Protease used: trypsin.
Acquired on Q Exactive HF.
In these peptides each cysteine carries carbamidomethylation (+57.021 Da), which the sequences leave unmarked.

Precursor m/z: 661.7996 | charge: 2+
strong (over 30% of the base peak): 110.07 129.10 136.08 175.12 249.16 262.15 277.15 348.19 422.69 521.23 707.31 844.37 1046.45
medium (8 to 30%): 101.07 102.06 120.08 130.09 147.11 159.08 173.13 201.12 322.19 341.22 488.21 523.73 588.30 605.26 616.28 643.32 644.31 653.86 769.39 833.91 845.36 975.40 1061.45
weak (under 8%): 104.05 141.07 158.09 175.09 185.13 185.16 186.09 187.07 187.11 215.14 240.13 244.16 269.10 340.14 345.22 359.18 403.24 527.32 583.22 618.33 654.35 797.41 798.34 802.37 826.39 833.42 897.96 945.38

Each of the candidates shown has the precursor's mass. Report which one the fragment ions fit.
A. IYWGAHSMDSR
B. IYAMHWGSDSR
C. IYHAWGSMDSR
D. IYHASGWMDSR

Select B (IYAMHWGSDSR). Count the b and y ions that match: 7 for A, 15 for B, 7 for C and 7 for D.

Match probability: 99%
Interpreted peaks: 104.05 -> M immonium; 110.07 -> H immonium; 136.08 -> Y immonium; 158.09 -> y1-NH3; 175.12 -> y1; 249.16 -> a2; 262.15 -> y2; 269.10 -> int MH; 277.15 -> b2; 340.14 -> int AMH; 348.19 -> b3; 422.69 -> y7++; 488.21 -> y8++; 521.23 -> y5; 523.73 -> y9++; 605.26 -> y10++; 707.31 -> y6; 802.37 -> b6; 844.37 -> y7; 975.40 -> y8; 1046.45 -> y9; 1061.45 -> b9